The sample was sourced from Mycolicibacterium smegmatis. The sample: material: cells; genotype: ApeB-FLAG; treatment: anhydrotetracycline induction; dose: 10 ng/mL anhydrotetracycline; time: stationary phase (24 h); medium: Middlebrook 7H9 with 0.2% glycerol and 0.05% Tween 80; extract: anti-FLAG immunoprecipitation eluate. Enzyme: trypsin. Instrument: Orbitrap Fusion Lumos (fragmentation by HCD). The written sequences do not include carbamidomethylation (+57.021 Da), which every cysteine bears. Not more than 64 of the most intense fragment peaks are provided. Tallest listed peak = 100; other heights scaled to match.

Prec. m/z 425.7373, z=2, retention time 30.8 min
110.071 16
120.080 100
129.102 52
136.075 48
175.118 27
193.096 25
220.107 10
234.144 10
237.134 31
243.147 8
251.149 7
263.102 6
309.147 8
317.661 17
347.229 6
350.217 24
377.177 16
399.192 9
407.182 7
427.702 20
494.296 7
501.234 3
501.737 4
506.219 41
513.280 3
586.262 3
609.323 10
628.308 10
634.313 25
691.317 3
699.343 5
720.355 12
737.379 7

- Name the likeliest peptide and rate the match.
  LQDFLSK - 99%

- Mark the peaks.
  234.144 → y(2)
347.229 → y(3)
494.296 → y(4)
609.323 → y(5)
737.379 → y(6)
129.102 → y(1)-H2O
720.355 → y(6)-NH3
120.080 → imm F
Another precursor seems to contribute: VHLYDAFGYKESDR (4+), giving y(1) 175.118, b(2) 237.134, b(3) 350.217, y(3) 377.177, y(4) 506.219, b(4) 513.280, b(5) 628.308, y(5) 634.313, b(6) 699.343